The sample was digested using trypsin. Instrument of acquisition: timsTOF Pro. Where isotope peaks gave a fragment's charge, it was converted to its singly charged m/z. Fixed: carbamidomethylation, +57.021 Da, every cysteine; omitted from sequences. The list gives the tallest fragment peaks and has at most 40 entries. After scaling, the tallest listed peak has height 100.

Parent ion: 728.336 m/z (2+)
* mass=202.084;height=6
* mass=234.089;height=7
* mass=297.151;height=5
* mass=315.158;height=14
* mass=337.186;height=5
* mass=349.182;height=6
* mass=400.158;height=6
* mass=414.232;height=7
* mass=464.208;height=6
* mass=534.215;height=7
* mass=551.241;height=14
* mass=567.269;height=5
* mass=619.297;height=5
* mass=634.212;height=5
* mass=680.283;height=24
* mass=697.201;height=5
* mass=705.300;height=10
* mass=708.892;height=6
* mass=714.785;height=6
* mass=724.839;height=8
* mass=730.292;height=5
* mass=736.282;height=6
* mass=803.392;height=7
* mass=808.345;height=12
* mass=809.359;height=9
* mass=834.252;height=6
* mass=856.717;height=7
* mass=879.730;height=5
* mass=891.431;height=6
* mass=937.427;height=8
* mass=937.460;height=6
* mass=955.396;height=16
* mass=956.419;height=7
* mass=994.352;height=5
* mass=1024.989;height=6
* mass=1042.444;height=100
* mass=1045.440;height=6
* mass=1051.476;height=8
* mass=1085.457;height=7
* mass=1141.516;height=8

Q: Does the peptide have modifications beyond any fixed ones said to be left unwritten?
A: Yes. Modification(s): deamidation on N10.

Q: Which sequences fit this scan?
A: SNLVSFQESN[+0.9840]SSR
Est. probability: 98%

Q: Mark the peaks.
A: y3 at 349.182 | y4 at 464.208 | y5 at 551.241 | y6 at 680.283 | y7 at 808.345 | y8 at 955.396 | y9 at 1042.444 | y10 at 1141.516 | b2 at 202.084 | b4 at 414.232 | y5-NH3 at 534.215 | y11-NH3²⁺ at 619.297 | b3-H2O at 297.151

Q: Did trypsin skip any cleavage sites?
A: Zero missed sites.

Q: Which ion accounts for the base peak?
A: m/z: 1042.444 | Ion: y9 | Description: the last 9 residues (SFQESNSSR), charge 1+